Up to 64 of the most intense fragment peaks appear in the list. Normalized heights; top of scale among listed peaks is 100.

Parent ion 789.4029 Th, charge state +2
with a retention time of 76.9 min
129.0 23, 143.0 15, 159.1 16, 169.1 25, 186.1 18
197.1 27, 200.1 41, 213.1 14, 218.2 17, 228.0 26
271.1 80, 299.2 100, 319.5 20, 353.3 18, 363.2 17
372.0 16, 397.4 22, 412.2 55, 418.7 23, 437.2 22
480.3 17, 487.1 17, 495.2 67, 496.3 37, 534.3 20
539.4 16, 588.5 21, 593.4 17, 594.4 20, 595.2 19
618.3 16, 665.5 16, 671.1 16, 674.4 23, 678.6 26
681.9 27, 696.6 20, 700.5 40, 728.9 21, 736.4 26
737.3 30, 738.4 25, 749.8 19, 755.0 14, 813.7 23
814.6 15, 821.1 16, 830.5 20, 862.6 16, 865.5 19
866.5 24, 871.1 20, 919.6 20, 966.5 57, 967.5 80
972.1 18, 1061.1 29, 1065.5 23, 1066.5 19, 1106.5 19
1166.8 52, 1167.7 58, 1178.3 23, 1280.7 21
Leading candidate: (+43.01)-VGVITVTETTGNGMR
Confidence: probable
Modified residues: carbamylation on the N-terminus
Theoretical neutral mass: 1576.7879 Da
Explained intensity: 36%
Bond coverage: 10 of 14
Organism: Methylorubrum extorquens
Measured neutral mass: 1576.791 Da
Explained peaks:
129.0 23 [unknown], 143.0 15 [b(1)], 159.1 16 [unknown], 169.1 25 [unknown], 186.1 18 [unknown]
197.1 27 [unknown], 200.1 41 [b(2)], 213.1 14 [unknown], 218.2 17 [unknown], 228.0 26 [unknown]
271.1 80 [a(3)], 299.2 100 [b(3)], 319.5 20 [unknown], 353.3 18 [unknown], 363.2 17 [y(3)]
372.0 16 [unknown], 397.4 22 [unknown], 412.2 55 [b(4)], 418.7 23 [unknown], 437.2 22 [unknown]
480.3 17 [unknown], 487.1 17 [unknown], 495.2 67 [b(5)-H2O], 496.3 37 [unknown], 534.3 20 [y(5)]
539.4 16 [unknown], 588.5 21 [unknown], 593.4 17 [unknown], 594.4 20 [b(6)-H2O], 595.2 19 [unknown]
618.3 16 [y(6)-NH3], 665.5 16 [unknown], 671.1 16 [unknown], 674.4 23 [unknown], 678.6 26 [unknown]
681.9 27 [unknown], 696.6 20 [unknown], 700.5 40 [unknown], 728.9 21 [unknown], 736.4 26 [y(7)]
737.3 30 [unknown], 738.4 25 [unknown], 749.8 19 [unknown], 755.0 14 [unknown], 813.7 23 [unknown]
814.6 15 [unknown], 821.1 16 [unknown], 830.5 20 [unknown], 862.6 16 [unknown], 865.5 19 [y(8)]
866.5 24 [unknown], 871.1 20 [unknown], 919.6 20 [unknown], 966.5 57 [y(9)], 967.5 80 [unknown]
972.1 18 [unknown], 1061.1 29 [unknown], 1065.5 23 [y(10)], 1066.5 19 [y(10) isotope], 1106.5 19 [unknown]
1166.8 52 [y(11)], 1167.7 58 [unknown], 1178.3 23 [unknown], 1280.7 21 [unknown]

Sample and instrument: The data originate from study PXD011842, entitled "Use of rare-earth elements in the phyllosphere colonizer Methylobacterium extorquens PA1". Source species: Methylorubrum extorquens PA1. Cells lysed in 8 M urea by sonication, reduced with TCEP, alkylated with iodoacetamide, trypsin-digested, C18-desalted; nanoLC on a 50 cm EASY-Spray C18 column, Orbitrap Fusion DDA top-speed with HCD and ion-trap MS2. Conditions of this sample: strain: PA1; material: bacterial cells. Peptides were produced with trypsin as the protease. MS/MS on Orbitrap Fusion, fragmentation by HCD. MS2 resolution: low (0.5 m/z tolerance).